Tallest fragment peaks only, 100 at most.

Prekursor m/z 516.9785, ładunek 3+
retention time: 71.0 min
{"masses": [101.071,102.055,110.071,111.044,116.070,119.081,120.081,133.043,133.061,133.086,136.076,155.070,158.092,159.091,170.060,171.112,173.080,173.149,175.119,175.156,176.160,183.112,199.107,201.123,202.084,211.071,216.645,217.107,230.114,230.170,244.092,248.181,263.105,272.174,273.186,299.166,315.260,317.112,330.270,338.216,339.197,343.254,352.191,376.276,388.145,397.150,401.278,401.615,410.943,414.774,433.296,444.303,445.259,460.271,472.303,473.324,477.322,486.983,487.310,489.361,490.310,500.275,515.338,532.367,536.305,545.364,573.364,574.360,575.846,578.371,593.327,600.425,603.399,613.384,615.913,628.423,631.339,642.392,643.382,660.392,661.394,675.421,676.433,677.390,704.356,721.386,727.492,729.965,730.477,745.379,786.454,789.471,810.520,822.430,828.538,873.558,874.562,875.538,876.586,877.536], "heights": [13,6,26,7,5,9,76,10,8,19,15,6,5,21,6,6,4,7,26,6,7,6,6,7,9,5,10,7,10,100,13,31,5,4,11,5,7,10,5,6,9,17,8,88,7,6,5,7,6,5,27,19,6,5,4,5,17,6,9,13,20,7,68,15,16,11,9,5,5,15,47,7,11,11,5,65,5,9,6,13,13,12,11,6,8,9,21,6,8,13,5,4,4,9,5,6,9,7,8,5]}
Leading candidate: (+229.16)-ITAIVTQGC(+57.02)K(+229.16) [high]
Elemental formula: C62[13C]8H123N15[15N]2O19S; Calculated mass: 1547.9111 Da; Backbone bonds with an ion: 9 of 9; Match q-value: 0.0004; Taxon: Bos taurus
Ions assigned:
  376.276 y1
  536.305 y2
  593.327 y3
  721.386 y4
  822.430 y5
  343.254 b1
  444.303 b2
  515.338 b3
  628.423 b4
  727.492 b5
  828.538 b6
  704.356 y4-NH3
  315.260 a1
  600.425 a4
  101.071 immonium Q
  133.043 immonium C(cam)
  230.170 tag ion

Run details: Source species: Bos taurus. The study asked whether the serum proteome of dairy cows reveals biomarkers of retained placenta. Serum collected 12-24 h after calving from 9 cows with retained placenta and 6 with physiologic puerperium was compared by TMT-labelled LC-MS/MS, with each run holding five samples plus a pooled internal standard. Sample details: material: serum; time: 12-24 h after calving; mixed groups: retained placenta and physiologic puerperium samples plus pooled internal standard. enzyme=trypsin. Acquisition was done on Q Exactive.